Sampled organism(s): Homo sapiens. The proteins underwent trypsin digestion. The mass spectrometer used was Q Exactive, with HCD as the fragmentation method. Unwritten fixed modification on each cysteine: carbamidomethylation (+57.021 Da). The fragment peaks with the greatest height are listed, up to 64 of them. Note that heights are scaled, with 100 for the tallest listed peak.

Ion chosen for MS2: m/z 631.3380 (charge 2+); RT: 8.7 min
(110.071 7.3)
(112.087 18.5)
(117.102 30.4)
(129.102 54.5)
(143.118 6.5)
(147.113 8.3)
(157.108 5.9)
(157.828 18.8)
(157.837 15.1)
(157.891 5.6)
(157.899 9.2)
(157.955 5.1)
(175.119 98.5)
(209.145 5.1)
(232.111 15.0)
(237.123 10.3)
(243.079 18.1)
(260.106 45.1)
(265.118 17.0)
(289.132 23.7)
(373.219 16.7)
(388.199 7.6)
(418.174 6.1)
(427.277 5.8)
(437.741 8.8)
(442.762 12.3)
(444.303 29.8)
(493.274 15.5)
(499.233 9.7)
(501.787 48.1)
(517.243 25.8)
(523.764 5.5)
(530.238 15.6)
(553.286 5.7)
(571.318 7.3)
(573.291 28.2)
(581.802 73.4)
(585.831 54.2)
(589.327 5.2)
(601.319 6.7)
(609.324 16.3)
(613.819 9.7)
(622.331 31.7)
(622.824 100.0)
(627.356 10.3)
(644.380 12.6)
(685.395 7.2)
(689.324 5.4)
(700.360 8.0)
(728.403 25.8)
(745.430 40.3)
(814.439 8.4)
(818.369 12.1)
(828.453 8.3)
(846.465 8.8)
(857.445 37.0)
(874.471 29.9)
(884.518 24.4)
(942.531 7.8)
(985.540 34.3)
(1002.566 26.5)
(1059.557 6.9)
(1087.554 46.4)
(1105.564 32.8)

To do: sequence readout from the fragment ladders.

Precursor m/z 631.3380 at 2+ works out to 1260.661 Da neutral mass.

y series, read from the C-terminus, starting from water plus a proton (19.018):
y1 175.119: +156.101 = R
y3 444.303: +269.184 = a gap that may be L/I + R (this step gives no order)
y5 644.380: +200.077 = a gap that may be A + E (this step gives no order)
y6 745.430: +101.050 = T
y7 874.471: +129.041 = E
y8 1002.566: +128.095 = K
Taking the last y ion from MH+ leaves 259.10 = a gap that may be C(+57.02) + V, or M + Q (this step gives no order)

b series from the N-terminal end, starting value H+ (1.007):
b2 260.106: +259.099 = a gap that may be C(+57.02) + V, or M + Q (this step gives no order)
b3 388.199: +128.093 = K
b4 517.243: +129.044 = E
b6 689.324: +172.081 = a gap that may be A + T (this step gives no order)
b7 818.369: +129.045 = E
b9 1087.554: +269.185 = a gap that may be L/I + R (this step gives no order)
Delta mass, final b ion to full peptide (MH+ minus water): 156.10 = R

b 689.324 plus y 644.380 differs from the neutral mass plus two protons by 71.03 = A

The steps fix [259.099 Da]KETAE[269.185 Da]R, where a mass stands for residues that they leave open.

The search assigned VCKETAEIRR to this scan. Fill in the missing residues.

- VC(+57.02): calculated 259.099, observed 259.099
- IR: calculated 269.185, observed 269.185
The peptide's calculated mass is 1260.661 Da.

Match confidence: 99%
Ion assignments: 175.119 y1 | 444.303 y3 | 644.380 y5 | 745.430 y6 | 373.219 y6^2+ | 874.471 y7 | 437.741 y7^2+ | 1002.566 y8 | 501.787 y8^2+ | 581.802 y9^2+ | 260.106 b2 | 388.199 b3 | 517.243 b4 | 689.324 b6 | 818.369 b7 | 1087.554 b9 | 157.108 y1-18 | 427.277 y3-17 | 627.356 y5-17 | 728.403 y6-17 | 857.445 y7-17 | 985.540 y8-17 | 493.274 y8-17^2+ | 573.291 y9-17^2+ | 499.233 b4-18 | 232.111 a2 | 1059.557 a9 | 622.331 p-18^2+ | 622.824 p-17^2+ | 289.132 int(CK) | 418.174 int(CKE) | 112.087 imm R-17